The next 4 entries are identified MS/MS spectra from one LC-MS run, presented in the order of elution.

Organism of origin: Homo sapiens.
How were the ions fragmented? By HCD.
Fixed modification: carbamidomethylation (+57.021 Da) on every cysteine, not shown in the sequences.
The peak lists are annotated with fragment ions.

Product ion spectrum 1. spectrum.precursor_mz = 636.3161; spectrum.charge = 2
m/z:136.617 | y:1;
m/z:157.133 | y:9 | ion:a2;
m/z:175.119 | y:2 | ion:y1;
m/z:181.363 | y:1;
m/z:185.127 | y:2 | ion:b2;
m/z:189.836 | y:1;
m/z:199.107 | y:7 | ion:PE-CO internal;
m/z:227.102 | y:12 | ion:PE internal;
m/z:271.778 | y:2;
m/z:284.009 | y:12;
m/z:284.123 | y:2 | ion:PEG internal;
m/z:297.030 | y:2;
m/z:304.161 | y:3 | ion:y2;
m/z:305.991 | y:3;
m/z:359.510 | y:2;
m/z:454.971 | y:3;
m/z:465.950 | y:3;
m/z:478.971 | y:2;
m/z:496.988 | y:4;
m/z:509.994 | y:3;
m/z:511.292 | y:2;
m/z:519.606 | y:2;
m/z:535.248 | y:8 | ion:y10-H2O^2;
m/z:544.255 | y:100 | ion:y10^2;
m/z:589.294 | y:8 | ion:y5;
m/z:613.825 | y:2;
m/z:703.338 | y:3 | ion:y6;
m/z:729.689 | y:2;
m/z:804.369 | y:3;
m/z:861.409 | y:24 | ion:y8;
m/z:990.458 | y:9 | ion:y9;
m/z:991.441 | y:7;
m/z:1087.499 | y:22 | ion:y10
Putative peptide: AIPEGTNGVEER
How sure: 99%
Mods: none
Monoisotopic mass: 1270.6153 Da
Matched intensity: 79%
Measured neutral mass: 1270.618 Da
Order not fixed by the main ion series: A1-I2, G5-T6, G8-E10

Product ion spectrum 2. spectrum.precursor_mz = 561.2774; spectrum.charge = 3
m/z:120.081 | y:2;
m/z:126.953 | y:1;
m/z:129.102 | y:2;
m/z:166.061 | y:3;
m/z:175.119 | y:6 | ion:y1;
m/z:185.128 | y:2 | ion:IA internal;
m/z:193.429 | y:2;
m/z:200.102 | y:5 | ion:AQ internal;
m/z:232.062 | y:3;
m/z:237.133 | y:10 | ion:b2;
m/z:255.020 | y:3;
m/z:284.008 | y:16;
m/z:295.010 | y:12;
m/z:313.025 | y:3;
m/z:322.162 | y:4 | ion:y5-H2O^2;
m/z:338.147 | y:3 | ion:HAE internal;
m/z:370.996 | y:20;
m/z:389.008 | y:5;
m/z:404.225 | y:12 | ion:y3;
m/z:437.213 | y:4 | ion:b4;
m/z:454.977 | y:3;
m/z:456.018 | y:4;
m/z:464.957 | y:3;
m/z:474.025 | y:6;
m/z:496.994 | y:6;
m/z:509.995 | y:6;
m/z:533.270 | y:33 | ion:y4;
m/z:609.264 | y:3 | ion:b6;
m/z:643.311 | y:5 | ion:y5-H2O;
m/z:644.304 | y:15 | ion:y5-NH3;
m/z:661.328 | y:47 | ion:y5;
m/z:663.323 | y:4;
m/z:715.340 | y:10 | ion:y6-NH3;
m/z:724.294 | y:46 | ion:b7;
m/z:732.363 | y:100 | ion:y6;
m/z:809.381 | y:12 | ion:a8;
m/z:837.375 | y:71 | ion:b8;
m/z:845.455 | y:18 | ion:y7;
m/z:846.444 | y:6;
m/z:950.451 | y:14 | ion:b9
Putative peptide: VHAEN[+0.9840]GDIIAQEQTR
How sure: 99%
Mods: deamidation on N5
Monoisotopic mass: 1680.8067 Da
Matched intensity: 79%
Measured neutral mass: 1680.810 Da
Order not fixed by the main ion series: V1-H2, A3-E4, N5-G6, Q13-T14

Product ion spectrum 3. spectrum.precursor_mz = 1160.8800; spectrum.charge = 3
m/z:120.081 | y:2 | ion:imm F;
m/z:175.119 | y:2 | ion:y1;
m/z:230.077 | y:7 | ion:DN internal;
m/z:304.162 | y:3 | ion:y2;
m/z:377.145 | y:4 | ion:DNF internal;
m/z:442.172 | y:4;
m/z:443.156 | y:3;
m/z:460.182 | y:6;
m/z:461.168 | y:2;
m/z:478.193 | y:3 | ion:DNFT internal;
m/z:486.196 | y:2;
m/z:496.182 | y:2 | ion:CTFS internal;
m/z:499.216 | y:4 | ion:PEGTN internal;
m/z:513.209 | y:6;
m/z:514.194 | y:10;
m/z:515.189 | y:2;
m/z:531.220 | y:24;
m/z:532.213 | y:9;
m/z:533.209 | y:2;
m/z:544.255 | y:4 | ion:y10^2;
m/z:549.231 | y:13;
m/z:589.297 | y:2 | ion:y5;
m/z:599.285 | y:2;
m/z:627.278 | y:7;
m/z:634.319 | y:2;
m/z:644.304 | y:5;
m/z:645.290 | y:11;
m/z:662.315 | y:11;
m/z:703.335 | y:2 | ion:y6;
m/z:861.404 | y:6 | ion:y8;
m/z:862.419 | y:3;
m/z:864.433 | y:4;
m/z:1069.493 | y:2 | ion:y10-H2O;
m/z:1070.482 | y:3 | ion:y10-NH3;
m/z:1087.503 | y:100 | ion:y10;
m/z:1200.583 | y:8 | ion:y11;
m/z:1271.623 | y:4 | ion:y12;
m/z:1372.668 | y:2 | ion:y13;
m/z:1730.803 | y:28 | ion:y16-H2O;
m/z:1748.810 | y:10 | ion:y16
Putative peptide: SGSAHCTFSTAQKAIGKDNFTAIPEGTNGVEER
How sure: 90%
Mods: only the fixed ones
Monoisotopic mass: 3479.6376 Da
Matched intensity: 60%
Measured neutral mass: 3479.618 Da
Order not fixed by the main ion series: S1-K17, D18-F20, P24-E25, G26-T27, G29-E31

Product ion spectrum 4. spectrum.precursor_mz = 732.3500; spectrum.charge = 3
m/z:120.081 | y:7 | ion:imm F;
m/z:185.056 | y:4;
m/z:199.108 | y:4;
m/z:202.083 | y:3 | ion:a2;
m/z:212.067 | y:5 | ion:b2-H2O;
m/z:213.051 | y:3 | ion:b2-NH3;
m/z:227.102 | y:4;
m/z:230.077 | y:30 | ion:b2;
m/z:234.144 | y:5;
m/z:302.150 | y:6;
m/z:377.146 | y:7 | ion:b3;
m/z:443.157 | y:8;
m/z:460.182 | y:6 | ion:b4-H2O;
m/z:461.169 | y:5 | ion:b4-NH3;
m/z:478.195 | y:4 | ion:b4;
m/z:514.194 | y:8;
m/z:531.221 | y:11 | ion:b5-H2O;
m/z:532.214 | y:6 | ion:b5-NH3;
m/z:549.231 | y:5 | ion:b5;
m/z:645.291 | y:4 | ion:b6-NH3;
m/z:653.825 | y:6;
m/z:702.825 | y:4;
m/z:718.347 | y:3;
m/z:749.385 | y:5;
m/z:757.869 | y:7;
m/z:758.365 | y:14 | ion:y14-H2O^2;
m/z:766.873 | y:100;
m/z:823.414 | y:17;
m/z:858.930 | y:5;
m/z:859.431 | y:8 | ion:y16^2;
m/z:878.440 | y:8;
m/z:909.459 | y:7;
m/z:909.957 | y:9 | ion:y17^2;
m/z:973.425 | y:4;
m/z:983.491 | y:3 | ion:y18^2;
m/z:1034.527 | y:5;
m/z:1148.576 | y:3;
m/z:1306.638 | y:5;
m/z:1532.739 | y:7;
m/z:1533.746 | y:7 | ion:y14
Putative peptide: DNFTAIPEGTNGVEERM[+15.9949]SVI
How sure: 90%
Mods: oxidation on M17
Monoisotopic mass: 2194.0212 Da
Matched intensity: 38%
Measured neutral mass: 2194.028 Da
Order not fixed by the main ion series: D1-N2, P7-I20